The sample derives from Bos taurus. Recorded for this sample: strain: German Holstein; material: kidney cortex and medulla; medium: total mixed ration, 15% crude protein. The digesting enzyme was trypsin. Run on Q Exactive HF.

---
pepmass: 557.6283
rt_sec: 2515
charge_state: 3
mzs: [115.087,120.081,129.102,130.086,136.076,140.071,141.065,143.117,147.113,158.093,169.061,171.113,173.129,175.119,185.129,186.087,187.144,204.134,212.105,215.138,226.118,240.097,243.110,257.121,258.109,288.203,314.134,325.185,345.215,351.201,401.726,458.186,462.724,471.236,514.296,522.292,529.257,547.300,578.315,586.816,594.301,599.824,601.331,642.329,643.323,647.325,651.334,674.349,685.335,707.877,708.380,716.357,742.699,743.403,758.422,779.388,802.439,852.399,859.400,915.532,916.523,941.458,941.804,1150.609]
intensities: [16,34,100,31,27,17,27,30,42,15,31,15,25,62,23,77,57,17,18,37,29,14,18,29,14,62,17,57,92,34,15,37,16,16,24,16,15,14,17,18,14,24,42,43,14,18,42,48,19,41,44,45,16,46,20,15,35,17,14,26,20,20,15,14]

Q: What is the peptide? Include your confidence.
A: ANALEEQLKEQELR
Estimated confidence: 99%

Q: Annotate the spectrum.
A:
- 158.09: a2
- 169.06: b2-17
- 175.12: y1
- 186.09: b2
- 240.10: b3-17
- 257.12: b3
- 288.20: y2
- 401.73: y6^2
- 522.29: y8^2
- 578.32: y9-17^2
- 586.82: y9^2
- 642.33: y10-18^2
- 651.33: y10^2
- 674.35: y5
- 707.88: y11^2
- 708.38: y11^2 isotope
- 743.40: y12^2
- 802.44: y6
- 852.40: b8-17
- 915.53: y7